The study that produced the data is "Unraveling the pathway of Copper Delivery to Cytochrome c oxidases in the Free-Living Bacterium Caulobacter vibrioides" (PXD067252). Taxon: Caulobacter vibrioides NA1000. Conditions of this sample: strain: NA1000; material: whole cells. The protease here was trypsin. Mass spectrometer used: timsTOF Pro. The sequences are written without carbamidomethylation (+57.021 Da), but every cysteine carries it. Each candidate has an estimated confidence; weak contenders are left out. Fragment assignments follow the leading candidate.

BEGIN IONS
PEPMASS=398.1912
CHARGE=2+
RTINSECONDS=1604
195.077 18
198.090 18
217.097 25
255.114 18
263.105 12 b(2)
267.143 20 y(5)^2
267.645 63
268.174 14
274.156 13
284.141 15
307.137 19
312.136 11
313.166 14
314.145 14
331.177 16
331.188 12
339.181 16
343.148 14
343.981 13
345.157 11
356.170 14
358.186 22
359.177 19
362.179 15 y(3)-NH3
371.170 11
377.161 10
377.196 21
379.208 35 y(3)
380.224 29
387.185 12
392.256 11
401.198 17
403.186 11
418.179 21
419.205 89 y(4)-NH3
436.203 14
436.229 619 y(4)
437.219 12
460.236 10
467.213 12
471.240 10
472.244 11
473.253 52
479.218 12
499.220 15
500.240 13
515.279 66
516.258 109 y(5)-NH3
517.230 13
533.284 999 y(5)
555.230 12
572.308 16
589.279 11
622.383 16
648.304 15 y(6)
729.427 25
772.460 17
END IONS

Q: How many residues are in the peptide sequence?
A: Peptide length = 7 residues.

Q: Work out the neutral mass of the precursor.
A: Result 794.368 Da; calc: (m/z − 1.00728) × 2.

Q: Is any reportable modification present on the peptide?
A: Negative.

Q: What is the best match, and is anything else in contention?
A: FDPGFGR
Confidence: high

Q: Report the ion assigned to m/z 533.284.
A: Ion: y(5). m/z: 533.284. Corresponds to the last 5 residues (PGFGR), charge 1+.

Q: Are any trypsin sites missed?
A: Zero missed sites.

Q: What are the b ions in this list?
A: b2.

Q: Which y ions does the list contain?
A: y3, y4, y5 and y6.